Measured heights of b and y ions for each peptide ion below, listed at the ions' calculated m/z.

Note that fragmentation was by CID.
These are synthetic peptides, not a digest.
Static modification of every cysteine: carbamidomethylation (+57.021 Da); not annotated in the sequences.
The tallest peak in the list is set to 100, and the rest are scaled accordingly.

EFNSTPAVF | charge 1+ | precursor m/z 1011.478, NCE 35
"336.192","0.4" "y(3)" / "391.161","3.1" "b(3)"
"433.245","100.0" "y(4)" / "534.292","9.1" "y(5)"
"579.241","20.7" "b(5)" / "621.324","1.3" "y(6)"
"735.367","3.1" "y(7)" / "747.331","8.9" "b(7)"
"846.399","96.6" "b(8)" / "882.436","1.2" "y(8)"

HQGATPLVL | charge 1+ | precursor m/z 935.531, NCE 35
"266.125","2.1" "b(2)" / "323.146","2.4" "b(3)"
"344.254","0.2" "y(3)" / "394.183","6.7" "b(4)"
"441.307","11.4" "y(4)" / "495.231","41.6" "b(5)"
"542.355","4.0" "y(5)" / "592.284","0.9" "b(6)"
"613.392","0.4" "y(6)" / "670.413","5.4" "y(7)"
"705.368","21.8" "b(7)" / "798.472","13.3" "y(8)"
"804.436","100.0" "b(8)"

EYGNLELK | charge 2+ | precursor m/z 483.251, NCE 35
"147.113","20.6" "y(1)" / "260.197","73.9" "y(2)"
"293.113","6.2" "b(2)" / "308.687","0.3" "y(5)++"
"337.198","2.8" "y(6)++" / "350.135","0.2" "b(3)"
"389.239","100.0" "y(3)" / "502.324","79.2" "y(4)"
"577.262","0.6" "b(5)" / "616.366","7.2" "y(5)"
"673.388","43.0" "y(6)" / "706.304","2.5" "b(6)"
"819.388","1.1" "b(7)" / "836.451","0.4" "y(7)"

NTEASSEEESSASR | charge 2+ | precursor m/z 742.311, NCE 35
"216.098","9.6" "b(2)" / "262.151","12.5" "y(2)"
"333.188","13.7" "y(3)" / "345.140","11.0" "b(3)"
"416.178","19.1" "b(4)" / "420.220","31.7" "y(4)"
"447.694","0.2" "y(8)++" / "491.210","0.6" "y(9)++"
"503.210","11.9" "b(5)" / "507.252","50.5" "y(5)"
"534.726","0.8" "y(10)++" / "570.244","0.9" "y(11)++"
"590.242","3.9" "b(6)" / "634.766","21.4" "y(12)++"
"636.295","38.2" "y(6)" / "685.289","13.8" "y(13)++"
"719.284","11.6" "b(7)" / "765.337","62.0" "y(7)"
"848.327","12.6" "b(8)" / "894.380","42.5" "y(8)"
"977.369","20.1" "b(9)" / "981.412","69.7" "y(9)"
"1064.401","14.9" "b(10)" / "1068.444","100.0" "y(10)"
"1139.481","73.6" "y(11)" / "1151.433","6.9" "b(11)"
"1222.471","8.0" "b(12)" / "1268.524","30.7" "y(12)"
"1309.503","4.8" "b(13)" / "1369.571","0.1" "y(13)"